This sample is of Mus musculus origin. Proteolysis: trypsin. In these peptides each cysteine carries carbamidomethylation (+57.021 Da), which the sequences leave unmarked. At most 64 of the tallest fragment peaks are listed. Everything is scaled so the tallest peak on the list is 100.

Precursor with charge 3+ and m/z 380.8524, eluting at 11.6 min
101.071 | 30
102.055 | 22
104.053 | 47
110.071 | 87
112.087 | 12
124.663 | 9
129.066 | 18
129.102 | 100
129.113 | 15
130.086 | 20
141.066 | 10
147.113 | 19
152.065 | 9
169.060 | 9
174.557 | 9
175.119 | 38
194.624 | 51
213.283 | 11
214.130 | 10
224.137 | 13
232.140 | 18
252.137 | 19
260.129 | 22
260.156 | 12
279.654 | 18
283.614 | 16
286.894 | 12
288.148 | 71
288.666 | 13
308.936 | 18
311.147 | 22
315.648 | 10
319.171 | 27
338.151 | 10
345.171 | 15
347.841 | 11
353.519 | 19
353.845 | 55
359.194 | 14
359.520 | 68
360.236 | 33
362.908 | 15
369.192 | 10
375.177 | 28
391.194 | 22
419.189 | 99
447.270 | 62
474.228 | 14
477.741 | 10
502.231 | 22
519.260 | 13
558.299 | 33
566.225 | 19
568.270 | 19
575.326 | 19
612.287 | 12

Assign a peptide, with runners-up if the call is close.
RMMM(ox)QSGRK
Reliability: 98%

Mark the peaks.
ion	m/z
imm Q	101.071
imm M	104.053
imm R-NH3	112.087
y1-H2O	129.102
a1	129.113
y1-NH3	130.086
y1	147.113
y4++	224.137
a2	260.156
y5-NH3++	279.654
b4++	283.614
b2	288.148
parent-CH4SO+++	359.520
y3	360.236
parent-NH3+++	375.177
a3	391.194
b3	419.189
y4	447.270
y5-NH3	558.299
b4	566.225
y5	575.326

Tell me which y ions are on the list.
y1, y3, y4 and y5.

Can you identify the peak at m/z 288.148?
m/z 288.148 corresponds to b2, i.e. the first 2 residues (RM), charge 1+.

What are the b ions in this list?
b2, b3 and b4.

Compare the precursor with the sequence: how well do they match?
Theoretical m/z 380.8527; mass error -0.7 ppm.